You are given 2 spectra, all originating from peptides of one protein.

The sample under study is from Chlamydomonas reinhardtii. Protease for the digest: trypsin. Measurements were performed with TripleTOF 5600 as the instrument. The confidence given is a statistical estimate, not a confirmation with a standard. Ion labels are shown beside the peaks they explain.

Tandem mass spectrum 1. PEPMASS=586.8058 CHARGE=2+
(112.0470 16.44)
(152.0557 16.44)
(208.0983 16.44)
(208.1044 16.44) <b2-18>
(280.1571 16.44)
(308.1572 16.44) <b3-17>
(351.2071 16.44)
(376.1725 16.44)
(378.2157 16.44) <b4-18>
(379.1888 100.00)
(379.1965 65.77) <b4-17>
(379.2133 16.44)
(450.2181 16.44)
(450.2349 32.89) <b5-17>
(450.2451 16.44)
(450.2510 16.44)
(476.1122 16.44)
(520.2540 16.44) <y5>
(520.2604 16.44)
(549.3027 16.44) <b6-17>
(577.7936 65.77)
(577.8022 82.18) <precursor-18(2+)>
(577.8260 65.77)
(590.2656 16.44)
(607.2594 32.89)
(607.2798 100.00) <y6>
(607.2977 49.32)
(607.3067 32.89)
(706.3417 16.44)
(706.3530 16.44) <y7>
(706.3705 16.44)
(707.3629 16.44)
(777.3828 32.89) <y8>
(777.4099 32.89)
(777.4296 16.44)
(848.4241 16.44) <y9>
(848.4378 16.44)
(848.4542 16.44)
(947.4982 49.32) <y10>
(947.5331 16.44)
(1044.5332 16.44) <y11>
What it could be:
1. QPVAAVSGSNSR - almost certain

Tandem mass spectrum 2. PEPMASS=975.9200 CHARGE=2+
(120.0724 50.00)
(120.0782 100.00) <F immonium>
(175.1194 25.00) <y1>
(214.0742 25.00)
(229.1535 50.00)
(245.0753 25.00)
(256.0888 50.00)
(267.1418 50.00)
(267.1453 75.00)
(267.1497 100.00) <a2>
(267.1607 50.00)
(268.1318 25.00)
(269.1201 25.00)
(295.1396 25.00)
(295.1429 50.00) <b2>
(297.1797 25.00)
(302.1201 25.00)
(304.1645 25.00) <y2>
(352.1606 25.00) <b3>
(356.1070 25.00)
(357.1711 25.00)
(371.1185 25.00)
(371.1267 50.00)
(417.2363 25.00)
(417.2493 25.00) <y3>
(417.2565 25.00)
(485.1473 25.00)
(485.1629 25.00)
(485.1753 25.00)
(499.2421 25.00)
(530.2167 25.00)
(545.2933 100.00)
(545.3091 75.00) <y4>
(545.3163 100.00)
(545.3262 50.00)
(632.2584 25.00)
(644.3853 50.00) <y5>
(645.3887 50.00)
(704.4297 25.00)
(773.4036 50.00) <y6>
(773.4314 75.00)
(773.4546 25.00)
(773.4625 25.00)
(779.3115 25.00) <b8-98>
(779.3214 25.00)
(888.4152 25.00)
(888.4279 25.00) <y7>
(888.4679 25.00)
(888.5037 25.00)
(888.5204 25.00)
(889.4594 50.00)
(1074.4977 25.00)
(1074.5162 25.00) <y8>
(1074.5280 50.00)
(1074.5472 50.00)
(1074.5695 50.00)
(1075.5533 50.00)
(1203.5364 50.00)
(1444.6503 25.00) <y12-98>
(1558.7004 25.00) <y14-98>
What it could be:
1. FFGGDS(ph)GEWDEVQLER - almost certain

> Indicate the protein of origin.
Rhodanese domain-containing protein (CHLRE_09g416850v5, A0A2K3DG19).